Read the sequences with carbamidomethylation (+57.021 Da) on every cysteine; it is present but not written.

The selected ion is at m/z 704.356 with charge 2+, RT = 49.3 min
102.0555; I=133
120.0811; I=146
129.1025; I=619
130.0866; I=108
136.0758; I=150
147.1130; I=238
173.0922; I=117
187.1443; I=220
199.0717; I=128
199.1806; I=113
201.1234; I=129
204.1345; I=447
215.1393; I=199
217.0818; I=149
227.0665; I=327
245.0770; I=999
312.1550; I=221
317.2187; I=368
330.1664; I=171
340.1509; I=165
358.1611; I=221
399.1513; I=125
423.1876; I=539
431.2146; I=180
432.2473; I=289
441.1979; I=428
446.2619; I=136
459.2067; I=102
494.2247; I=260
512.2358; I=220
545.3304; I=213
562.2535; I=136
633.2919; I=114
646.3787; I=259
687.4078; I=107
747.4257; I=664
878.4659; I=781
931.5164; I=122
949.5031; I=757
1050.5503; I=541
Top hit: EDLTAMTTLDIGK [99%]
Monoisotopic mass: 1406.6963 Da
Share of listed intensity explained: 79%
Cleavages seen: 11 of 12
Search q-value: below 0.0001
Protein: 2,5-didehydrogluconate reductase DkgA (dkgA, A0A6L9JIA6)
Peak labels: b2 = 245.08; y8 = 878.47; y9 = 949.50; y7 = 747.43; y1-H2O = 129.10; y10 = 1050.55; y2 = 204.13; b4-H2O = 441.20; y3 = 317.22; b2-H2O = 227.07; y4 = 432.25; y6 = 646.38; y1 = 147.11; b3 = 358.16; b5-H2O = 512.24; internal LT-CO = 187.14; y5 = 545.33; internal LT = 215.14; a4 = 431.21; a3 = 330.17; b3-H2O = 340.15; a2 = 217.08; a1 = 102.06; internal TA = 173.09; y1-NH3 = 130.09; b4 = 459.21

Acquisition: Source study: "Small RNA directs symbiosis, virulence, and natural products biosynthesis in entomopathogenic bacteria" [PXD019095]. The biological source of the sample is Photorhabdus laumondii. Peptides were produced with trypsin as the protease. Measured on Q Exactive.